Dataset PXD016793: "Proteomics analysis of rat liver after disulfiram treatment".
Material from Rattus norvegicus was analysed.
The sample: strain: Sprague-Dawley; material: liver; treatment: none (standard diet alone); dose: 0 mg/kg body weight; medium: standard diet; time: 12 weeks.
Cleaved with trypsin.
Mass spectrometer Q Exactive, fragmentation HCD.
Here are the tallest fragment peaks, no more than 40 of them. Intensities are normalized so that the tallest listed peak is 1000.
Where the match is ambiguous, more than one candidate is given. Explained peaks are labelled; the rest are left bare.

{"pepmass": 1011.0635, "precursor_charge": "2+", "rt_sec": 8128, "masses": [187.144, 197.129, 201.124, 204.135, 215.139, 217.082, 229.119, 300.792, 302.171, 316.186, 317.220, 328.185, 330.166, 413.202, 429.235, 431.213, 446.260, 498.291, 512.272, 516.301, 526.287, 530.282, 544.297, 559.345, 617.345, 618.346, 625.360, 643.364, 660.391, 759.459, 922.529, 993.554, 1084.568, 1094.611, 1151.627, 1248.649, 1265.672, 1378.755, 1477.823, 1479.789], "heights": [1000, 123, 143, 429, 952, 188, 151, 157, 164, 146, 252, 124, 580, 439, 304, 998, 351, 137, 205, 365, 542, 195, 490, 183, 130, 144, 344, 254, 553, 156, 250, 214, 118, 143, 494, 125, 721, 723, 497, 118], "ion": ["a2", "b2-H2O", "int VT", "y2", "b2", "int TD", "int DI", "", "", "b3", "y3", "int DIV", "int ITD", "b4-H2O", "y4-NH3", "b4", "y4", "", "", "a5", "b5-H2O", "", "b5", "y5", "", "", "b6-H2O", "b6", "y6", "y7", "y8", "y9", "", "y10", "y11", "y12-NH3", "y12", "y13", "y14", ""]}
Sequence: TITDIVLNGTAYVTIEIGK
Certainty: very high
Elemental formula: C91H153N21O30
Calculated mass: 2020.1092 Da
Explained intensity: 90%
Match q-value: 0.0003
From protein: 2,4-dienoyl-CoA reductase [(3E)-enoyl-CoA-producing], mitochondrial (Decr1, Q64591)
Residues: 163-181
Species: Rattus norvegicus
Neutral mass: 2020.112 Da